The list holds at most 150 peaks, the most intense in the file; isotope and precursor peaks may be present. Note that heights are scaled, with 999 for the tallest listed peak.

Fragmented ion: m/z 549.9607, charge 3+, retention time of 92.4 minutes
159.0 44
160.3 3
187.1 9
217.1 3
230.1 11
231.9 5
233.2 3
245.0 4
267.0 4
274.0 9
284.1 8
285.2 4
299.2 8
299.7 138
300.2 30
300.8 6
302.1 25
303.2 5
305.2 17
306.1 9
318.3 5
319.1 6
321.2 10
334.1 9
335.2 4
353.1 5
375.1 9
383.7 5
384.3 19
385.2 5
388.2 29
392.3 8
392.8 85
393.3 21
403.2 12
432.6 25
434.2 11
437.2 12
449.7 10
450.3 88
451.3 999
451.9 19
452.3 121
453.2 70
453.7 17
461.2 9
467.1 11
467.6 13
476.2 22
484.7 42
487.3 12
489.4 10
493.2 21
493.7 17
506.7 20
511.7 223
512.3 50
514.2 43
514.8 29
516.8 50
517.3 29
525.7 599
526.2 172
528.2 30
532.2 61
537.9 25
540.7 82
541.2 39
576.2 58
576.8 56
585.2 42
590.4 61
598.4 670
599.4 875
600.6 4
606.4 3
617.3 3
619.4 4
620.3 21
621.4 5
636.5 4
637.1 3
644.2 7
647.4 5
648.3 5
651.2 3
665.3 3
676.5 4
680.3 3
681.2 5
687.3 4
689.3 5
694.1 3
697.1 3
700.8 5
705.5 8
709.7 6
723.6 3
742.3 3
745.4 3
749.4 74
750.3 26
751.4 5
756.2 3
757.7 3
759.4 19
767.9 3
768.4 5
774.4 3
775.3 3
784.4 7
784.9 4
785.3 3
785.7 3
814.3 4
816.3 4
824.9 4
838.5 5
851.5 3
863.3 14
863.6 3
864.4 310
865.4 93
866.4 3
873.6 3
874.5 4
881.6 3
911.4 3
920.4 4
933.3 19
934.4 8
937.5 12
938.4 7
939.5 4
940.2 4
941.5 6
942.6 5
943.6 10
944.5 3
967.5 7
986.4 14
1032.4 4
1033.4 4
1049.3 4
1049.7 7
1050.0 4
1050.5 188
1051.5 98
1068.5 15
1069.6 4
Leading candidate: (tmtpro)-EWEDWFK(tmtpro) - 0.99
PTMs: a TMTpro tag on the N-terminus and a TMTpro tag on K7 | Theoretical neutral mass: 1646.8590 Da | Cleavages seen: 5 of 6 | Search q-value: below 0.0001 | Protein: Alpha/beta hydrolase fold (KY5_3572, A0A291Q9W6) | Measured neutral mass: 1646.860 Da | Order not shown by the fragments: E1-W2
Interpreted peaks:
- 159.0: W immonium
- 299.7: y(2)++
- 392.8: y(3)++
- 432.6: b(4)++
- 450.3: y(4)++
- 451.3: y(1)
- 514.8: y(5)++
- 516.8: b(5)-H2O++
- 525.7: b(5)++
- 590.4: b(6)-H2O++
- 598.4: y(2)
- 599.4: b(6)++
- 620.3: b(2)
- 621.4: b(2) isotope
- 749.4: b(3)
- 750.3: b(3) isotope
- 864.4: b(4)
- 865.4: b(4) isotope
- 1050.5: b(5)
- 1051.5: b(5) isotope

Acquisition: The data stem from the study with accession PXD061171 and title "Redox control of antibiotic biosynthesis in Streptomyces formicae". Organism(s): Streptomyces formicae. The sample: material: whole-cell biomass; medium: SFM agar; time: 5 days growth. The proteins had been digested by trypsin. The mass spectrometer used was Orbitrap Eclipse, with CID as the fragmentation method. Fragment tolerance: 0.5 m/z.